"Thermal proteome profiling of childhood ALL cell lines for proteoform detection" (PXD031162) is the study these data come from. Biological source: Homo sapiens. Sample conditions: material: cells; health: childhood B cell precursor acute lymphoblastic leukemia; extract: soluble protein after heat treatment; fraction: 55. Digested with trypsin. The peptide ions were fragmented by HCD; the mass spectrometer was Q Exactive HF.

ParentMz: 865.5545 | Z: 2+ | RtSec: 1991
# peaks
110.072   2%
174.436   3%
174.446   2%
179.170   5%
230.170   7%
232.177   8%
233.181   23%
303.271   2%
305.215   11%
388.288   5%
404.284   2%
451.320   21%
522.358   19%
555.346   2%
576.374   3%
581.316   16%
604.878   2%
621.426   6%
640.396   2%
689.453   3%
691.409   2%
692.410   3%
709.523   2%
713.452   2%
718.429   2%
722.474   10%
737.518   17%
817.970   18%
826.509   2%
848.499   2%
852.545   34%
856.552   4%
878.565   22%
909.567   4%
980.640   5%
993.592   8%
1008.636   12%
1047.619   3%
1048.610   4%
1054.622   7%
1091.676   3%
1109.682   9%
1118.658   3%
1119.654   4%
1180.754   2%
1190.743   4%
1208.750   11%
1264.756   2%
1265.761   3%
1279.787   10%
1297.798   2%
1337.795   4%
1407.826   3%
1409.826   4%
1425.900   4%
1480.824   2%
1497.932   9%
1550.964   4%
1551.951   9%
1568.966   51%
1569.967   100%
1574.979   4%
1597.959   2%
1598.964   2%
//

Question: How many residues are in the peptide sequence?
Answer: It contains 8 residues.

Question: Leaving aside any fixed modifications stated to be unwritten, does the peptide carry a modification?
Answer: Yes, report a TMTpro tag on the N-terminus, a TMTpro tag on K1 and a TMTpro tag on K8.

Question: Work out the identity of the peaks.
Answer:
m/z 451.320: y1
m/z 522.358: y2
m/z 621.426: y3
m/z 722.474: y4
m/z 878.565: y6
m/z 993.592: y7
m/z 737.518: b1
m/z 852.545: b2
m/z 909.567: b3
m/z 1008.636: b4
m/z 1109.682: b5
m/z 555.346: b5++
m/z 1208.750: b6
m/z 604.878: b6++
m/z 1279.787: b7
m/z 640.396: b7++
m/z 1091.676: b5-H2O
m/z 1190.743: b6-H2O
m/z 709.523: a1
m/z 980.640: a4
m/z 1180.754: a6
m/z 856.552: parent-H2O++
m/z 305.215: cleaved tag

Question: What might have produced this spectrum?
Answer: [TMTpro]-K[TMTpro]DGVTVAK[TMTpro]
How sure: very high, 99%

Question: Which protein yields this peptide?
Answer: 60 kDa heat shock protein, mitochondrial (HSPD1, P10809), residues 75 to 82.

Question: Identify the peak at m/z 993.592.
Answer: m/z 993.592 represents y7, namely the last 7 residues (DGVTVAK), charge 1+.

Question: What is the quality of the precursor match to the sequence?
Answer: Theoretical m/z = 865.5533, thus error = +1.4 ppm.

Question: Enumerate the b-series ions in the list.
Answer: b1, b2, b3, b4, b5, b6 and b7.